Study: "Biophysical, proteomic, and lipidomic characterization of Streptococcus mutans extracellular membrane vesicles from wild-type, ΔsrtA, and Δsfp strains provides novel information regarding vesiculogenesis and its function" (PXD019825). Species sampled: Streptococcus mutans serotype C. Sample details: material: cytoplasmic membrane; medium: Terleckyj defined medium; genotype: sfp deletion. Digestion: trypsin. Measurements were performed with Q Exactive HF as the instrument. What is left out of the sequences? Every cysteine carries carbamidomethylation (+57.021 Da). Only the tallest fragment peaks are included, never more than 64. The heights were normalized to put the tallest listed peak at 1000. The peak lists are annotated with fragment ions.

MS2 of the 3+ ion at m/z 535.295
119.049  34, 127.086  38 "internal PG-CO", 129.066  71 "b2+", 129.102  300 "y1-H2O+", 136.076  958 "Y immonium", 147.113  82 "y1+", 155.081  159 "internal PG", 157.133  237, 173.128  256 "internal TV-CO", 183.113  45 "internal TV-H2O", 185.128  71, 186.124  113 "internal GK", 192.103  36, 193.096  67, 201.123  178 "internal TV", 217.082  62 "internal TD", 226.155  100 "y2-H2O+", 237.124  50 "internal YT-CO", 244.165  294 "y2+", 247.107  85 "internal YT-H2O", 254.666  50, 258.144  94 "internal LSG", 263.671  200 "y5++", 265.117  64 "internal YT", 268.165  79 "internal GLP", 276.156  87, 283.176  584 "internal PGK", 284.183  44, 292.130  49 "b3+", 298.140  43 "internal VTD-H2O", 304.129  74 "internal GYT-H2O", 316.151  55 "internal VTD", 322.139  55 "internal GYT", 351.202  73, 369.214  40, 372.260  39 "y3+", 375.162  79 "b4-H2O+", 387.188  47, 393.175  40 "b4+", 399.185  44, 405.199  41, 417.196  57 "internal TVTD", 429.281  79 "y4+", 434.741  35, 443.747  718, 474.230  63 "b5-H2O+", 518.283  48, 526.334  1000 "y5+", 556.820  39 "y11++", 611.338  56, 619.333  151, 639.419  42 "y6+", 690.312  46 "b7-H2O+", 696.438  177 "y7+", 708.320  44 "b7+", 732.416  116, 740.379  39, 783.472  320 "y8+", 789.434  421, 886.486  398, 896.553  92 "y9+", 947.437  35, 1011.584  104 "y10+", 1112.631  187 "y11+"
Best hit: AGYTVTDLSGLPGKPK (confidence 0.99)
Elemental formula: C72H118N18O23
Protein: Aldoketomutase (gloA, A0AAX1K3I3)
Residues: 91-106
Protein's organism: Streptococcus mutans
Neutral mass: 1602.863 Da
Probably co-isolated: ALPGLTIEEK, 2+, precursor 535.81. Ions: 185.128 b2+; 276.156 y2+; 405.199 y3+; 518.283 y4+; 619.333 y5+; 732.416 y6+; 789.434 y7+; 886.486 y8+